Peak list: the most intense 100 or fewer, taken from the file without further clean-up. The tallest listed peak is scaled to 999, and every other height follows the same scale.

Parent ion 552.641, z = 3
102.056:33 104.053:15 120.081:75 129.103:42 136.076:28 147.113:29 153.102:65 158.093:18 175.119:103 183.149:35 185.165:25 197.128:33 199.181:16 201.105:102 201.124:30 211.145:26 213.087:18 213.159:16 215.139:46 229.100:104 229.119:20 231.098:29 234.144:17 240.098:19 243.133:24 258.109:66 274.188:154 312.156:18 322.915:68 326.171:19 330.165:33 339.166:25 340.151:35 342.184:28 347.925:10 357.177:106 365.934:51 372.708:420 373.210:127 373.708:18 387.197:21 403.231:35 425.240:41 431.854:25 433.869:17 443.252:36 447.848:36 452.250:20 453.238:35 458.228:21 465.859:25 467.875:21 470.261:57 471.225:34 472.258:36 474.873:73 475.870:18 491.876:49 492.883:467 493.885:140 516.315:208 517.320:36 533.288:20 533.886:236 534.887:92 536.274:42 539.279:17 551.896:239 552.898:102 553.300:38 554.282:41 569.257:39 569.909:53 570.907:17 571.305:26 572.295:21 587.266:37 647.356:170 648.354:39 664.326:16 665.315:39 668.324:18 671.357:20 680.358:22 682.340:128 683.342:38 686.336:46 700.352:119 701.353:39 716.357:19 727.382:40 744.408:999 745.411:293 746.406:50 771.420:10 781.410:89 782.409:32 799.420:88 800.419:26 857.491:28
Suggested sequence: QEVITEVIPMLEVR, probability 99%
Elemental formula: C73H126N18O23S
Theoretical neutral mass: 1654.8964 Da
Cleavages seen: 12 of 13
Protein: Syntaxin-binding protein 5 (STXBP5, Q5T5C0)
Position in protein: 533-546
Observed mass: 1654.901 Da
Order not fixed by the main ion series: Q1-E2
Assignments:
| m/z | ion |
|---|---|
| 175.119 | y1 |
| 274.188 | y2 |
| 403.231 | y3 |
| 516.315 | y4 |
| 647.356 | y5 |
| 744.408 | y6 |
| 372.708 | y6++ |
| 857.491 | y7 |
| 258.109 | b2 |
| 357.177 | b3 |
| 470.261 | b4 |
| 571.305 | b5 |
| 700.352 | b6 |
| 799.420 | b7 |
| 158.093 | y1-NH3 |
| 727.382 | y6-NH3 |
| 240.098 | b2-H2O |
| 339.166 | b3-H2O |
| 340.151 | b3-NH3 |
| 452.250 | b4-H2O |
| 453.238 | b4-NH3 |
| 554.282 | b5-NH3 |
| 682.340 | b6-H2O |
| 781.410 | b7-H2O |
| 183.149 | int IP-CO |
| 185.165 | int VI-CO |
| 197.128 | int IT-H2O |
| 201.105 | int PM-CO |
| 201.124 | int EV-CO |
| 211.145 | int IP |
| 213.087 | int TE-H2O |
| 213.159 | int VI |
| 215.139 | int IT |
| 229.100 | int PM |
| 229.119 | int EV |
| 231.098 | int TE |
| 243.133 | int LE |
| 312.156 | int TEV-H2O |
| 330.165 | int TEV |
| 342.184 | int IPM |
| 443.252 | int EVIT |
| 471.225 | int PMLE |
| 102.056 | Imm-E |
| 104.053 | Imm-M |
| 373.210 | y6++ isotope |
| 373.708 | y6++ 2nd isotope |
| 517.320 | y4 isotope |
| 648.354 | y5 isotope |
| 683.342 | b6-H2O isotope |
| 701.353 | b6 isotope |
| 745.411 | y6 isotope |
| 782.409 | b7-H2O isotope |
| 800.419 | b7 isotope |

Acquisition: Origin (species): Homo sapiens. Experimental condition: material: colorectal tissue, microdissected cells (FFPE); clinical group: adenoma. Proteins were cut into peptides with trypsin. Fragmentation: HCD.